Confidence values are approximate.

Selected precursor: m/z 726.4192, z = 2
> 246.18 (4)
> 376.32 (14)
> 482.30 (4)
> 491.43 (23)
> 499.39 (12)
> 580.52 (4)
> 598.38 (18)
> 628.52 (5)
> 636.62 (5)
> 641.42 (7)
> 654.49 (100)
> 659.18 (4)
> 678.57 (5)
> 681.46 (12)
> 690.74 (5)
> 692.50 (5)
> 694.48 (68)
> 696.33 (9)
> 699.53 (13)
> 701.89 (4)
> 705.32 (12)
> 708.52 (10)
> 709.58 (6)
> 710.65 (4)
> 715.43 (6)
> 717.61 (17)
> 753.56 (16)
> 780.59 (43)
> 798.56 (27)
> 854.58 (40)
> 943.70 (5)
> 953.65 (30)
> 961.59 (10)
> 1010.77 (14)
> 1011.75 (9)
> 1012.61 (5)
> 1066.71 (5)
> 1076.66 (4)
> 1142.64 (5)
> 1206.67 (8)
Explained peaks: 376.32 y1 +K[TMT6plex], 491.43 y2 +D, 654.49 y3 +Y, 753.56 y4 +V, 854.58 y5 +T, 953.65 y6 +V, 1066.71 y7 +I, 641.42 y9++ +SQ, 499.39 b5, 598.38 b6 +V, 699.53 b7 +T, 798.56 b8 +V, 961.59 b9 +Y, 1076.66 b10 +D, 482.30 b5-NH3, 580.52 b6-H2O, 681.46 b7-H2O, 780.59 b8-H2O, 943.70 b9-H2O, 717.61 precursor-H2O++
Suggested sequence: AVSQIVTVYDK[TMT6plex]
Confidence: 0.99
Lower-ranked matches: none found
Mods: a TMT 6/10/11-plex tag on K11 | Calculated mass: 1450.8234 Da | Explained intensity: 68% | Bonds covered: 8 of 10 | Taxon: Homo sapiens | Measured neutral mass: 1450.824 Da | Residues the ladder does not order: A1-V2, S3-Q4

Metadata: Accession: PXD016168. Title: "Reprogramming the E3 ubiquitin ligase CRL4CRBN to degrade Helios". Source species: Homo sapiens. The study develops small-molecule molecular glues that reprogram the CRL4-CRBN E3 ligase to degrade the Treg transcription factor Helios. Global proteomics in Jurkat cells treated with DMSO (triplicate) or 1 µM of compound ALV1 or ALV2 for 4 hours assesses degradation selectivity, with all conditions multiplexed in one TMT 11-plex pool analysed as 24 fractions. Urea lysis, reduction/alkylation, methanol/chloroform precipitation, LysC/trypsin digestion, TMT 11-plex labelling, high-pH reversed-phase fractionation into 24 pooled fractions; nanoLC 190 min gradient on Orbitrap Fusion Lumos. Sample conditions: run type: fraction series; strain: Jurkat; material: cells; health: T-cell acute lymphoblastic leukemia cell line; time: 4 hours; tmt channels: vehicle (DMSO) x3, ALV1 1 µM, ALV2 1 µM; fraction: 16. Peptides were generated by digestion with trypsin. Instrument: Orbitrap Fusion Lumos (fragmentation by CID). MS2 resolution: low (0.5 m/z tolerance).